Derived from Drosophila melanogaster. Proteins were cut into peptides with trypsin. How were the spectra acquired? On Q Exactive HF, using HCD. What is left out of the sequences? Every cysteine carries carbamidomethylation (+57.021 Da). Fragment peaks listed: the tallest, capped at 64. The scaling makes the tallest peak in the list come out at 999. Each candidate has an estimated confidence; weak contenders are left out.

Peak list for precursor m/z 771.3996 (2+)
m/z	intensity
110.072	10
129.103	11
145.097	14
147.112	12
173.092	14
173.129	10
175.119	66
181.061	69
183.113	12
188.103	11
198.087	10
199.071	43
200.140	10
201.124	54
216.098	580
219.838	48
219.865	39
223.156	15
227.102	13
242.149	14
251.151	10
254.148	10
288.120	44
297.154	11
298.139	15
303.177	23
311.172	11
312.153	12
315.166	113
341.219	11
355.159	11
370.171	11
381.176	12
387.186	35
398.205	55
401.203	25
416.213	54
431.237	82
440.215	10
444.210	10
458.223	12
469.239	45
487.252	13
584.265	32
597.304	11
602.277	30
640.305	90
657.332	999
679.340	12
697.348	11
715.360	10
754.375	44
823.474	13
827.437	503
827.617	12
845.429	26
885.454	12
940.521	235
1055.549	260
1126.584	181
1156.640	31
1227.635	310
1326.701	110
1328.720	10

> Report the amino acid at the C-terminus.
It is arginine (R).

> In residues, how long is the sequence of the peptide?
Length: 14 residues.

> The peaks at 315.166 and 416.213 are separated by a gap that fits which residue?
It works out to 101.047, which fits threonine (T) (residue mass 101.048).

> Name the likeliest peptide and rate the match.
1) SQVTADLGIPEQQR - secure, 99%

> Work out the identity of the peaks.
int TA-28 at 145.097; int TA at 173.092; int VT-28 at 173.129; y1 at 175.119; int VT-18 at 183.113; a2 at 188.103; b2-18 at 198.087; b2-17 at 199.071; int VT at 201.124; b2 at 216.098; int PE at 227.102; int TAD at 288.120; b3-18 at 297.154; b3-17 at 298.139; y2 at 303.177; b3 at 315.166; int PEQ at 355.159; int VTAD at 387.186; b4-18 at 398.205; int TADL at 401.203; b4 at 416.213; y3 at 431.237; b5-18 at 469.239; b5 at 487.252; b6-18 at 584.265; b6 at 602.277; y5-17 at 640.305; y5 at 657.332; b7-18 at 697.348; b7 at 715.360; b8-18 at 754.375; y7 at 827.437; y8 at 940.521; y9 at 1055.549; y10 at 1126.584; y11 at 1227.635; y12 at 1326.701

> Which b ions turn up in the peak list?
b2, b3, b4, b5, b6 and b7.

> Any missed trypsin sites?
No missed sites.